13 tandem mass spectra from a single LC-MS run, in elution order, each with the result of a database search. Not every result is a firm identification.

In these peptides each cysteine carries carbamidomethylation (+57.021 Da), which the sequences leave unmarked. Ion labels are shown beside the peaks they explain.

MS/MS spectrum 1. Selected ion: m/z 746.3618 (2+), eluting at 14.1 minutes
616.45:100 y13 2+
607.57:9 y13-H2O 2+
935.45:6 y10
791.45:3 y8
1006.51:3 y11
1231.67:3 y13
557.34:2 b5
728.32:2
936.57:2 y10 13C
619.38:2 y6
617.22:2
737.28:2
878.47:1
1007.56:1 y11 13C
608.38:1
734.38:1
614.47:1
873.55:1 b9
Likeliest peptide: FLPQAGSGN(deam)GATSQR
Confidence in the match: confident, 98%
Modifications: deamidation on N9; Calculated mass: 1490.7114 Da; Measured neutral mass: 1490.709 Da

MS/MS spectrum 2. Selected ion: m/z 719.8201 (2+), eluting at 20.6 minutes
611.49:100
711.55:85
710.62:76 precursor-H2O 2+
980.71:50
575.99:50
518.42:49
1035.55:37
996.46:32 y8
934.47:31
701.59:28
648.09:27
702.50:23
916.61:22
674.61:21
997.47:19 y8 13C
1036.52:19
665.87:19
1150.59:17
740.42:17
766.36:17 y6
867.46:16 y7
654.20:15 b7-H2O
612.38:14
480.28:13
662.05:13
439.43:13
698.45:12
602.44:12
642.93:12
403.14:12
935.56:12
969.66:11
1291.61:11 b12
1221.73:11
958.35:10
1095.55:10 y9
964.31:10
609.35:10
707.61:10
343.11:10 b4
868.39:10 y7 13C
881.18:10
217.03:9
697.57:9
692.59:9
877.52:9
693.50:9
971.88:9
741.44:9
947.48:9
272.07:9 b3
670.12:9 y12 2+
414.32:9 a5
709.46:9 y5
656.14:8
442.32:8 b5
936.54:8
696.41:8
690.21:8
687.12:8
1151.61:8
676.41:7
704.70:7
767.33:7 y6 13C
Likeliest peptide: VGDAVETGDTWCK at M+1
Confidence in the match: confident, 99%
Modifications: only the fixed ones; Calculated mass: 1436.6242 Da; Measured neutral mass: 1437.626 Da (M+1 peak)

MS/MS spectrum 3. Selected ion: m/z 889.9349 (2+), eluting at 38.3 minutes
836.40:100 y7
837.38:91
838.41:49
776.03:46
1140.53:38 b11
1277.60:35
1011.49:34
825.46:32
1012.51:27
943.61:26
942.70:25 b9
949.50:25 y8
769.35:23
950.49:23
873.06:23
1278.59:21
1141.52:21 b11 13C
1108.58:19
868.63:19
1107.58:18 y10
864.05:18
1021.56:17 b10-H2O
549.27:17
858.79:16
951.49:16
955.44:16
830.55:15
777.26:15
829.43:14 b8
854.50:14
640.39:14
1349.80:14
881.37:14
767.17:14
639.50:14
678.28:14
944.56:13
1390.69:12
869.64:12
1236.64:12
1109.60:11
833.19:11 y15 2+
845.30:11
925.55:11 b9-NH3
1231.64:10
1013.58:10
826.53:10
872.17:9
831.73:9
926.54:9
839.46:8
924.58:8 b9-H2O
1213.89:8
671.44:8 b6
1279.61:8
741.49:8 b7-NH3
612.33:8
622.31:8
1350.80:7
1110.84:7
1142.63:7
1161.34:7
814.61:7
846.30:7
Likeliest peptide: LCGVLQSALPTCDTSR at M+1
Confidence in the match: likely, 65%
Measured neutral mass: 1777.855 Da (M+1 peak)

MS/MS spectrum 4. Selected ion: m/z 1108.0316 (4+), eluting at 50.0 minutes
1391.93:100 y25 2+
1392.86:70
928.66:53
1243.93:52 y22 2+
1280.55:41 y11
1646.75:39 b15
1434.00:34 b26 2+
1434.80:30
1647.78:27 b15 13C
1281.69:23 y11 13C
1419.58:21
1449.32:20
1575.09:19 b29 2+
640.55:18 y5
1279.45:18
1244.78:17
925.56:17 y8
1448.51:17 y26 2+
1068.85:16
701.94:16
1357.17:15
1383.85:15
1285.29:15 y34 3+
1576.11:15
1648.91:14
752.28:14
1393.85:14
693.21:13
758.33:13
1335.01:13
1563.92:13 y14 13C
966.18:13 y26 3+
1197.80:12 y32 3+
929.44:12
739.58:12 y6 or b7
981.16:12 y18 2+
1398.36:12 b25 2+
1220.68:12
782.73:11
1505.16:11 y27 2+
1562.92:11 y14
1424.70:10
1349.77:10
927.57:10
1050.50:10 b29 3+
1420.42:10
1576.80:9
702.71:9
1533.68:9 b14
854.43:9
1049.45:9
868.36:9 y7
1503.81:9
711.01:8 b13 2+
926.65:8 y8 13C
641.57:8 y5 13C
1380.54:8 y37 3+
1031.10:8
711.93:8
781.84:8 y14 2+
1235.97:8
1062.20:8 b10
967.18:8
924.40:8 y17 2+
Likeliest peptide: SAMGTQYVHSQETILPQAPQYHLDVAPNAPEEGEVAAHWR at M+1
Confidence in the match: possible, 45%
Next best: SAMGTQYVHSQETILPQAPQ(deam)YHLDVAPNAPEEGEVAAHWR (unlikely, 30%); SAMGTQYVHSQETILPQ(deam)APQYHLDVAPNAPEEGEVAAHWR (unlikely, 10%)
The 1 Da shift has two readings: isotope or deamidation.
Measured neutral mass: 4428.097 Da (M+1 peak)

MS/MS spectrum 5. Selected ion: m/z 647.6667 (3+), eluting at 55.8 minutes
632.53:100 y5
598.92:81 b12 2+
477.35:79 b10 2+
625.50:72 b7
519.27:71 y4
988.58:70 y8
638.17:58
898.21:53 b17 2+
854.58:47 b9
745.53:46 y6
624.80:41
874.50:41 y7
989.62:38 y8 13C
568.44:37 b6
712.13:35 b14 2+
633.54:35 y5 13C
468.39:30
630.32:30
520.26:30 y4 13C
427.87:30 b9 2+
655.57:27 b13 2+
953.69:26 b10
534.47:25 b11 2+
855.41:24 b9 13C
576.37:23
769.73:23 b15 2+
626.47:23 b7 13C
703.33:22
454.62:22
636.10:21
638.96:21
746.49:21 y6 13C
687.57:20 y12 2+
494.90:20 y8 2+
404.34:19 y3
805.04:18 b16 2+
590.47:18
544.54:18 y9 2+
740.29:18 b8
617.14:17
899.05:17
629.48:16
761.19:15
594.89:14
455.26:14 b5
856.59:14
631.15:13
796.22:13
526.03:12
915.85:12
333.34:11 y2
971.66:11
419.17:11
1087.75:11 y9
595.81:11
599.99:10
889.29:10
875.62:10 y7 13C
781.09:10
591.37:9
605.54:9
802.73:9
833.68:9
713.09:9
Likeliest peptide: RGPSGLGN(deam)NVNELIDAWK
Confidence in the match: likely, 70%
Next best: RGPSGLGNN(deam)VNELIDAWK (unlikely, 30%)
The peaks do not settle the modification site.
Measured neutral mass: 1939.978 Da

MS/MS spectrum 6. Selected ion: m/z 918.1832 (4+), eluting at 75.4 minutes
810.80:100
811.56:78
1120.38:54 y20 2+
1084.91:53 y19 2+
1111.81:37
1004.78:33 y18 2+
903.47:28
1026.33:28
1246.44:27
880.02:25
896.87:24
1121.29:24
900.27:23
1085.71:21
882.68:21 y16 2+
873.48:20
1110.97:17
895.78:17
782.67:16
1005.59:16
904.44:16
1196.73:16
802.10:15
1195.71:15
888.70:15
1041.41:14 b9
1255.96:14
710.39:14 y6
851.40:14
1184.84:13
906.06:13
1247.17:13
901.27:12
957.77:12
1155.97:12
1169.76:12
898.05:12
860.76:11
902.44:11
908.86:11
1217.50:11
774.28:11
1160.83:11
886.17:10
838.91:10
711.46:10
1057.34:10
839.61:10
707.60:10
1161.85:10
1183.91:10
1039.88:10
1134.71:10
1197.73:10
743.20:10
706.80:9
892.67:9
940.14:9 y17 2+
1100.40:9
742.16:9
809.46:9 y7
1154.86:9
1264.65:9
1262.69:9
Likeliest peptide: TVHIGWAFETCGAACEDSLPLALACEVPGPFHR at M+1
Confidence in the match: probable, 90%
Modifications: only the fixed ones; Calculated mass: 3667.7010 Da; Measured neutral mass: 3668.704 Da (M+1 peak)

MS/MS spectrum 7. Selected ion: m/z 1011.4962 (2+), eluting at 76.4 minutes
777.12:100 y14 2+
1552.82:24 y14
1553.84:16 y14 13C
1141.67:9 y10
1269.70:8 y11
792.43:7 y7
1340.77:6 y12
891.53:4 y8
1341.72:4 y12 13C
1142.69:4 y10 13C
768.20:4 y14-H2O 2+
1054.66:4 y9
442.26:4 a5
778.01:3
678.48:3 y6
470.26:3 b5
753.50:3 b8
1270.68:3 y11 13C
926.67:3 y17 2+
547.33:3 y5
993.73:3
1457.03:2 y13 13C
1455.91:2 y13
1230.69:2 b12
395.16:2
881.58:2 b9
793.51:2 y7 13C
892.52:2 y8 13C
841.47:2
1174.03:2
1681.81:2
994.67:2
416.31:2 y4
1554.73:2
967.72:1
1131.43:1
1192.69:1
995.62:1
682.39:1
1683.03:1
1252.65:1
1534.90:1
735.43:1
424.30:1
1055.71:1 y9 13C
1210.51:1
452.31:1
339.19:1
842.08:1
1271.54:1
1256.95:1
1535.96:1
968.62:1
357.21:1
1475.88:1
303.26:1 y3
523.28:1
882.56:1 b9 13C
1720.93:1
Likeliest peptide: GLGLEPN(deam)AQSYVNMMLGAR
Confidence in the match: confident, 98%
Modifications: deamidation on N7; Calculated mass: 2020.9710 Da; Measured neutral mass: 2020.978 Da

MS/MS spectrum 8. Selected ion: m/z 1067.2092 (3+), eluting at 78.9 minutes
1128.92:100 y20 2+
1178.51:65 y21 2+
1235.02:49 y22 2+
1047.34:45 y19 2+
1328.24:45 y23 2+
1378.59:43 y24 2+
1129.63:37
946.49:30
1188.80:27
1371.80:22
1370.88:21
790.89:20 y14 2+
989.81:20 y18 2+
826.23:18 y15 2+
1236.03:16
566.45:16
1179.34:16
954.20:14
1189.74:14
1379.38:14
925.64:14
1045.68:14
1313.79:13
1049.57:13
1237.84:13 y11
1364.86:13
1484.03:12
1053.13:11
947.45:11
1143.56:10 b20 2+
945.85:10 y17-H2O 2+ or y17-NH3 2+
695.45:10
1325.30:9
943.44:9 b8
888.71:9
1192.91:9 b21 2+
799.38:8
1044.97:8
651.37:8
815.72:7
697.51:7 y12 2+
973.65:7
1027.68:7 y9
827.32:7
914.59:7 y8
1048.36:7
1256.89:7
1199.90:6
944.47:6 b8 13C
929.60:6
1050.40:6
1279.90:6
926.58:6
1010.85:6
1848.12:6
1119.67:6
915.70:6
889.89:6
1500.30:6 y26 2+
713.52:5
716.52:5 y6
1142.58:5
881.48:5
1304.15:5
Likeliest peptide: EAGWTWLVYDAQ(deam)QAGERPLLVVNMPAQR
Confidence in the match: likely, 75%
Next best: EAGWTWLVYDAQQ(deam)AGERPLLVVNMPAQR (unlikely, 15%)
Measured neutral mass: 3198.606 Da

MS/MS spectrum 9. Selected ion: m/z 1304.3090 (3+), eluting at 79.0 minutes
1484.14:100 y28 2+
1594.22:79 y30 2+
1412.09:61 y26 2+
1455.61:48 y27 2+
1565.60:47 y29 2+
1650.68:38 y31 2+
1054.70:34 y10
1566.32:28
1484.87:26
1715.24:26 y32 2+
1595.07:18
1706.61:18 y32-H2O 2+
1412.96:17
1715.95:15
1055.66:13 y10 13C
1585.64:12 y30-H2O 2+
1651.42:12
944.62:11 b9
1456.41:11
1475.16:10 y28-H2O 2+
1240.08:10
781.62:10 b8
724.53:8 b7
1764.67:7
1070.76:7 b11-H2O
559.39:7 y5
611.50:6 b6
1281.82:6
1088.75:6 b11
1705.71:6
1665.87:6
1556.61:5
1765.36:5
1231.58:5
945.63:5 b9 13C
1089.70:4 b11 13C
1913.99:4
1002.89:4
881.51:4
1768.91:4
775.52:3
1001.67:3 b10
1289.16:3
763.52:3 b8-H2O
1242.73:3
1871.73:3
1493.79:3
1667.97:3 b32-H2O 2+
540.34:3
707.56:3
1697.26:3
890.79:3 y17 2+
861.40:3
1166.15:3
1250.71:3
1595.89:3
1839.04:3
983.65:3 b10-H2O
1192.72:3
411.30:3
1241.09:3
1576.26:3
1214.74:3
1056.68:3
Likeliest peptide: APTLVELGYGSPEAFIEEEVIATQ(deam)SSHPPGEDAAIER
Confidence in the match: likely, 75%
Next best: APTLVELGYGSPEAFIEEEVIATQSSHPPGEDAAIER at M+1 (unlikely, 15%)
The 1 Da shift has two readings: isotope or deamidation.
Measured neutral mass: 3909.905 Da

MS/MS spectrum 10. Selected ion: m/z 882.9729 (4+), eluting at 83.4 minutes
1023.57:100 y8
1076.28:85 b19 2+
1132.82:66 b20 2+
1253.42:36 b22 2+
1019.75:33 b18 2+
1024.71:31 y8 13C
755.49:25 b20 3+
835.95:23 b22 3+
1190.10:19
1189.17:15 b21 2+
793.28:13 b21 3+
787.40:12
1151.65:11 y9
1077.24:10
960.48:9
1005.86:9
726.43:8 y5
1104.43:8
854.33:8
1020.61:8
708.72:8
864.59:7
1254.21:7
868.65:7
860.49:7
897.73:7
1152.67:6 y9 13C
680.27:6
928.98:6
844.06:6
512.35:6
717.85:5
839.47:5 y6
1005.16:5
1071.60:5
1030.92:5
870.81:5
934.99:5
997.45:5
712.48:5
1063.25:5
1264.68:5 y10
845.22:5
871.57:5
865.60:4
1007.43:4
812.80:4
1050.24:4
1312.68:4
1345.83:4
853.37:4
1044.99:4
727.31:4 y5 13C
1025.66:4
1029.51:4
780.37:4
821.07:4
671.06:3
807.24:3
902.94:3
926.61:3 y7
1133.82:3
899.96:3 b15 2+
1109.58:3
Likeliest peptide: SLDAQRFEYLPEVHIPAALLLQPSLWTYTR at M+1
Confidence in the match: confident, 98%
Modifications: none; Calculated mass: 3526.8613 Da; Measured neutral mass: 3527.862 Da (M+1 peak)

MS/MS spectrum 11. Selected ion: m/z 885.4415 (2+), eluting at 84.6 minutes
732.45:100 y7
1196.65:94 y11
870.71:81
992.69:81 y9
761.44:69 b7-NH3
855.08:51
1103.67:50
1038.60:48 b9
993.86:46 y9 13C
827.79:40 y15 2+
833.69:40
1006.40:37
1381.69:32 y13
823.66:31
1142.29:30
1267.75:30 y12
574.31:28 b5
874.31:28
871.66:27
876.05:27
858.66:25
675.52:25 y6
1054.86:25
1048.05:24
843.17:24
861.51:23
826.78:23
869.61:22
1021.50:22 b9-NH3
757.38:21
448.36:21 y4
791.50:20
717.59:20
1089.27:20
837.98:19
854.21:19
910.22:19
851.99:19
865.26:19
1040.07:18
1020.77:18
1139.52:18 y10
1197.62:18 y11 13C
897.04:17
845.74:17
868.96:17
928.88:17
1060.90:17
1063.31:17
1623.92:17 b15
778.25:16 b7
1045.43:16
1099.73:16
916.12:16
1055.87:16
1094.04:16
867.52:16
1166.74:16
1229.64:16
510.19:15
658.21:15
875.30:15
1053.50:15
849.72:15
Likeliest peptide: N(deam)CINAGFLFGNLMGLK
Confidence in the match: probable, 85%
Next best: NCIN(deam)AGFLFGNLMGLK (unlikely, 10%)
The peaks do not settle the modification site.
Modifications: deamidation on N1; Calculated mass: 1768.8640 Da; Measured neutral mass: 1768.868 Da

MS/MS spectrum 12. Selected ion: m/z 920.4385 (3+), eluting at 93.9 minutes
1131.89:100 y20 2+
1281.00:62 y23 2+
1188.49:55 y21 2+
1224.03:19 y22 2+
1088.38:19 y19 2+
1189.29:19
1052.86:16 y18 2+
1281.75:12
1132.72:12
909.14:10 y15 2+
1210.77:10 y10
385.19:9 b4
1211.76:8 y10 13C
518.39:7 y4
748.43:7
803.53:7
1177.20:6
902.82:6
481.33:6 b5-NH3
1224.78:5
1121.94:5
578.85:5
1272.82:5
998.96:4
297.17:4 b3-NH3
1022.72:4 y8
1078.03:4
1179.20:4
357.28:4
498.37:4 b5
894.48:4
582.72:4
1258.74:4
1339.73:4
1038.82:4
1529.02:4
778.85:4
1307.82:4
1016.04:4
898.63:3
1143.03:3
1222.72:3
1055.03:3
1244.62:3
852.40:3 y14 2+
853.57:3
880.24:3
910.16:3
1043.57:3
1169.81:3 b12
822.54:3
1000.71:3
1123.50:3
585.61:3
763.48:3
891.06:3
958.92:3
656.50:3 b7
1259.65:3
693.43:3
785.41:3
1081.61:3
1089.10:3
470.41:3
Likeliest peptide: AQNALSASAEILTQEGMEEFVEELK plus a sodium ion in place of a proton (+21.982 Da), site not determined
Confidence in the match: probable, 90%
Measured neutral mass: 2758.294 Da

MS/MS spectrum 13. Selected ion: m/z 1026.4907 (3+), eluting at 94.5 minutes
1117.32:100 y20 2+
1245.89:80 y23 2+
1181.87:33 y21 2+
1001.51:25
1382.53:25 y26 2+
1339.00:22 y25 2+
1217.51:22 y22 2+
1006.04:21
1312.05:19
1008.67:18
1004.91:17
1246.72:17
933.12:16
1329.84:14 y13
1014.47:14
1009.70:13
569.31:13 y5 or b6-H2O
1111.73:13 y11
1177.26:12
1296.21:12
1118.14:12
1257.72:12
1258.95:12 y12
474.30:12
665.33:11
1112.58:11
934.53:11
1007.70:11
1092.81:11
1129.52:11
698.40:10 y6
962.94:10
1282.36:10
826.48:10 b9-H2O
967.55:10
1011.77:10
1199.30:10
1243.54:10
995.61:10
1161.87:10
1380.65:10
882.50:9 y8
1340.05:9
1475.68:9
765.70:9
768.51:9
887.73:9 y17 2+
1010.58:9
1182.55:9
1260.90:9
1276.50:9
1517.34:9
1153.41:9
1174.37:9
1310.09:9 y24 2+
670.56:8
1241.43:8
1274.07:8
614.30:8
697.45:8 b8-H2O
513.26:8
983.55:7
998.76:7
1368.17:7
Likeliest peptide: AIESGEGAEWCLAEMLAFGATALEGTHVR at M+1
Confidence in the match: confident, 99%
Modifications: only the fixed ones; Calculated mass: 3075.4430 Da; Measured neutral mass: 3076.450 Da (M+1 peak)

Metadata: The sample derives from Trypanosoma brucei brucei TREU927. Reduction (TCEP), alkylation (iodoacetamide), Lys-C and trypsin digestion, Sep-Pak tC18 cleanup; LC-MS/MS on LTQ Orbitrap Elite, 120,000 resolution MS1, ion trap fragmentation. Experimental condition: strain: TREU927; material: affinity-purified mitoribosomal small subunit assembly intermediate. Digestion was done with trypsin. Instrument | LTQ Orbitrap Elite. MS2 resolution: low (0.5 m/z tolerance).